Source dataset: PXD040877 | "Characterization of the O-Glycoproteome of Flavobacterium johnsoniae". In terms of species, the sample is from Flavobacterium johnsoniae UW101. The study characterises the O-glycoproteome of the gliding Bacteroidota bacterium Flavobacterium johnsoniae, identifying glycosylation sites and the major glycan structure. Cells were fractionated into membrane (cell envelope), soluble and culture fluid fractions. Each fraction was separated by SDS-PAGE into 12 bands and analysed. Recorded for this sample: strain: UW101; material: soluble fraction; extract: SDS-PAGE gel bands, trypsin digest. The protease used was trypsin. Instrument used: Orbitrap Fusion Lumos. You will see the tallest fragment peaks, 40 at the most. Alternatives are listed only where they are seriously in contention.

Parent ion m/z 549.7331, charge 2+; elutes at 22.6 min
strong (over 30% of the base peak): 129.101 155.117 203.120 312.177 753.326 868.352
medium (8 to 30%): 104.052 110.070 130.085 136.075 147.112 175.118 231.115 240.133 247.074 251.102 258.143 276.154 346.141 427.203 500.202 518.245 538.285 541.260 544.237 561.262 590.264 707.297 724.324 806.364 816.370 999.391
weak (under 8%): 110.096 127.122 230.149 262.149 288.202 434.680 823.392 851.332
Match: VMDYYN[Deamidated]HR
How sure: very high
Modified residues: deamidation on N6
Bond coverage: 7 of 7
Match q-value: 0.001
From protein: Peptidase family M1, membrane alanine aminopeptidase (Fjoh_1191, A5FKP8)
Location: 331-338
Organism: Flavobacterium johnsoniae
Residues whose order the peaks leave open: none
Assignments: 104.05 [Imm-M] | 110.07 [Imm-H] | 136.08 [Imm-Y] | 175.12 [y1] | 203.12 [a2] | 231.12 [b2] | 247.07 [int(MD)] | 312.18 [y2] | 346.14 [b3] | 427.20 [y3] | 434.68 [y6²⁺] | 500.20 [y7²⁺] | 590.26 [y4] | 753.33 [y5] | 851.33 [y6-NH3] | 868.35 [y6] | 999.39 [y7]